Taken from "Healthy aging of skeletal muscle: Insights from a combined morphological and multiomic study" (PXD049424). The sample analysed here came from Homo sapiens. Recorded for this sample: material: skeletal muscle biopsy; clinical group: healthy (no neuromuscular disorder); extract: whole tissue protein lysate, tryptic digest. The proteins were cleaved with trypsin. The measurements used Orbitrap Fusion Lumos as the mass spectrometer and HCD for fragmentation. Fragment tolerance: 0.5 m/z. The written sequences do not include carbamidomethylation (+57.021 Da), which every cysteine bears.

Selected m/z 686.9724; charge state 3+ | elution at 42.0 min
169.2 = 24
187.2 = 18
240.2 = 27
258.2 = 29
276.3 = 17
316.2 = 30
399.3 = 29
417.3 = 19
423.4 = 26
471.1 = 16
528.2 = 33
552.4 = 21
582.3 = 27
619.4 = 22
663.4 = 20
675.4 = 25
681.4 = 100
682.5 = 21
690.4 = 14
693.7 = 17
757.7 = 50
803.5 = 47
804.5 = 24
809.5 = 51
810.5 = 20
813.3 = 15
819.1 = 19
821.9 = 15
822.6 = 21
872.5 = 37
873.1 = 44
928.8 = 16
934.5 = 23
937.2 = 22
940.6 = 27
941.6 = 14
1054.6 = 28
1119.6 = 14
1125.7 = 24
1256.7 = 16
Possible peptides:
* [+27.9949]-SAETEKEMANMKEEFEK [high, 85%]
* other [very low, 15%]
PTMs: formylation on the N-terminus; Calculated monoisotopic mass: 2057.8922 Da; Precursor error: +1.6 ppm; Bond coverage: 14 of 16; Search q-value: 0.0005; Precursor neutral mass: 2057.895 Da
Interpreted peaks:
169.2 = 24 [b2-18]
187.2 = 18 [b2]
240.2 = 27 [unknown]
258.2 = 29 [y2-18]
276.3 = 17 [y2]
316.2 = 30 [b3]
399.3 = 29 [b4-18]
417.3 = 19 [b4]
423.4 = 26 [y3]
471.1 = 16 [y7^2]
528.2 = 33 [y8^2 or b5-18]
552.4 = 21 [y4]
582.3 = 27 [y14^3]
619.4 = 22 [unknown]
663.4 = 20 [y5-18]
675.4 = 25 [unknown]
681.4 = 100 [y5]
682.5 = 21 [y5 13C]
690.4 = 14 [unknown]
693.7 = 17 [y11^2]
757.7 = 50 [y12^2]
803.5 = 47 [b7]
804.5 = 24 [b7 13C]
809.5 = 51 [y6]
810.5 = 20 [y6 13C]
813.3 = 15 [unknown]
819.1 = 19 [b14^2]
821.9 = 15 [y13^2]
822.6 = 21 [unknown]
872.5 = 37 [y14^2]
873.1 = 44 [unknown]
928.8 = 16 [unknown]
934.5 = 23 [b8]
937.2 = 22 [y15^2]
940.6 = 27 [y7]
941.6 = 14 [y7 13C]
1054.6 = 28 [y8]
1119.6 = 14 [b10]
1125.7 = 24 [y9]
1256.7 = 16 [y10]